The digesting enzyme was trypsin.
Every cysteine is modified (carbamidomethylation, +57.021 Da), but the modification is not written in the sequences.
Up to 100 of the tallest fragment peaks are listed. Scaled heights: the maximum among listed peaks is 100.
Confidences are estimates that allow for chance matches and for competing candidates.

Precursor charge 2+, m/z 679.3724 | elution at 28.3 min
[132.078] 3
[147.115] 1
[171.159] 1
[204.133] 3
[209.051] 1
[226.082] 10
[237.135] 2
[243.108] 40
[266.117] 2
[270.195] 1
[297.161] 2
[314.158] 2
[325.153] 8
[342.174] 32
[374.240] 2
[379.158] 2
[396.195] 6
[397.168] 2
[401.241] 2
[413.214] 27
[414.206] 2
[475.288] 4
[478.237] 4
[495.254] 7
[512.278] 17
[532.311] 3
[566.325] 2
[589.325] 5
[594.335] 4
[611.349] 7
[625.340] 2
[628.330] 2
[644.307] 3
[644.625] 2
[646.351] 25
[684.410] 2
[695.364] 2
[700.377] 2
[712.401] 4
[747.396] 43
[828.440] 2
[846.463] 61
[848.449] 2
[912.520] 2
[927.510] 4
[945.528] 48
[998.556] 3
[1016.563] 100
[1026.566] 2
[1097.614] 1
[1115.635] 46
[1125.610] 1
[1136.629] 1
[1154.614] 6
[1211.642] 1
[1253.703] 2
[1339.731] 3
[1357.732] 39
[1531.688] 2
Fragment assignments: 147.115 y1 +K | 204.133 y2 +G | 374.240 y4 +GI | 475.288 y5 +T | 532.311 y6 +G | 589.325 y7 +G | 646.351 y8 +G | 747.396 y9 +T | 846.463 y10 +V | 945.528 y11 +V | 1016.563 y12 +A | 1115.635 y13 +V | 243.108 b2 +NQ | 342.174 b3 +V | 413.214 b4 +A | 512.278 b5 +V | 611.349 b6 +V | 712.401 b7 +T | 1154.614 b13 | 1211.642 b14 +G | 628.330 y8-H2O | 828.440 y10-H2O | 927.510 y11-H2O | 998.556 y12-H2O | 1097.614 y13-H2O | 226.082 b2-NH3 | 325.153 b3-NH3 | 396.195 b4-NH3 | 495.254 b5-NH3 | 594.335 b6-NH3 | 695.364 b7-NH3 | 1136.629 b13-H2O | 684.410 a7 | 1357.732 precursor
Peptide candidates:
#1 NQVAVVTGGGTGIGK, secure
Chemical formula: C57H100N18O20
Backbone bonds with an ion: 12 of 14
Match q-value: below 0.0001